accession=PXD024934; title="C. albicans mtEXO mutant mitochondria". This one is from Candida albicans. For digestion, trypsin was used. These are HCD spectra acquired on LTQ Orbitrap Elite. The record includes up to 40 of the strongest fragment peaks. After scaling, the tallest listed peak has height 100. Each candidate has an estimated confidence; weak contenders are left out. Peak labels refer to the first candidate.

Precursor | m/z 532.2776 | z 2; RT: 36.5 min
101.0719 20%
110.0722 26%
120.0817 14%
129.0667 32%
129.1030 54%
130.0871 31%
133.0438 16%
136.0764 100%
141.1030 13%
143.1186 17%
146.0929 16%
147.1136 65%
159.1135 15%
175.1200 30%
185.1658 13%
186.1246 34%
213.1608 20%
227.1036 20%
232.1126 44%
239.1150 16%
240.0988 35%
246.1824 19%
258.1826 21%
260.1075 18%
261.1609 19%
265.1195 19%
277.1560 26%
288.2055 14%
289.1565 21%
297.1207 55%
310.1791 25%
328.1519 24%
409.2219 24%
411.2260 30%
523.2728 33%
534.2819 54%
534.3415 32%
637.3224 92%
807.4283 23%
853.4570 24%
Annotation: a1 at 101.07 | y1-H2O at 129.10 | y1-NH3 at 130.09 | imm Y at 136.08 | y1 at 147.11 | internal PE at 227.10 | b2-H2O at 239.12 | b2-NH3 at 240.10 | internal TY at 265.12 | b3-NH3 at 297.12 | y2 at 310.18 | internal PET at 328.15 | b4-H2O at 409.22 | y3 at 411.23 | precursor-H2O²⁺ at 523.27 | y5 at 637.32 | y7 at 807.43
Candidate: QQGLPETYK
Posterior probability: 0.99
Lower-ranked matches: none in contention
Formula: C47H74N12O16 | Error: +5.7 ppm | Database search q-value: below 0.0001 | Protein match: Importin-alpha export receptor (CAALFM_C107690CA, A0A1D8PE78) | Residues: 708-716 | Observed mass: 1062.541 Da | Order taken from the database: G3-L4, P5-E6